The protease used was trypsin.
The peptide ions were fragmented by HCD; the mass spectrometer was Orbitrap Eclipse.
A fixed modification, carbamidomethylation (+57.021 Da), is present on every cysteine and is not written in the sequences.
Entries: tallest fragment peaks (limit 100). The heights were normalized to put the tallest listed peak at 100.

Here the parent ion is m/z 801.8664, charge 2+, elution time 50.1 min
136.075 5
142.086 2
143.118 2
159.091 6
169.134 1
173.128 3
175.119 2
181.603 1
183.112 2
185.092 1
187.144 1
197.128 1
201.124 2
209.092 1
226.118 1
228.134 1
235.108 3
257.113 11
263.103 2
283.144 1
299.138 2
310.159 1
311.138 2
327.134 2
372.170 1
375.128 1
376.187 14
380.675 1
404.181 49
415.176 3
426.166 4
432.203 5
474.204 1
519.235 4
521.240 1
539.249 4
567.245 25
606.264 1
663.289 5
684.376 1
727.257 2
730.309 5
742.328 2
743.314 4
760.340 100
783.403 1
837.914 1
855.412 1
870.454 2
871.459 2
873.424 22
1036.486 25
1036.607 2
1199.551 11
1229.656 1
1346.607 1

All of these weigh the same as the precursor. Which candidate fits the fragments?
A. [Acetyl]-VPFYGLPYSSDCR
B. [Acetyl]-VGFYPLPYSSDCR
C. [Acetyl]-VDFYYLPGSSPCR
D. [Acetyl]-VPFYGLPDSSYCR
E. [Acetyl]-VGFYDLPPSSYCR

It's C: [Acetyl]-VDFYYLPGSSPCR. How many b and y ions match? 2 for A, 2 for B, 16 for C, 2 for D and 2 for E.

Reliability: 99%
Identified fragments: y7 (760.340) | b3 (404.181) | b4 (567.245) | y9 (1036.486) | y8 (873.424) | a3 (376.187) | b2 (257.113) | y10 (1199.551) | imm(Y) (136.075) | y3 (432.203) | y6 (663.289) | b5 (730.309) | y7-NH3 (743.314) | internal DFY (426.166) | y4 (519.235) | a4 (539.249) | internal DF-CO (235.108) | y3-NH3 (415.176) | y7-H2O (742.328) | b1 (142.086) | internal FY (311.138) | internal YY-CO (299.138) | internal DF (263.103) | y1 (175.119) | internal YY (327.134) | internal FY-CO (283.144) | internal FYY (474.204) | y7++ (380.675) | internal SP (185.092) | y5 (606.264) | y8-H2O (855.412) | y11 (1346.607)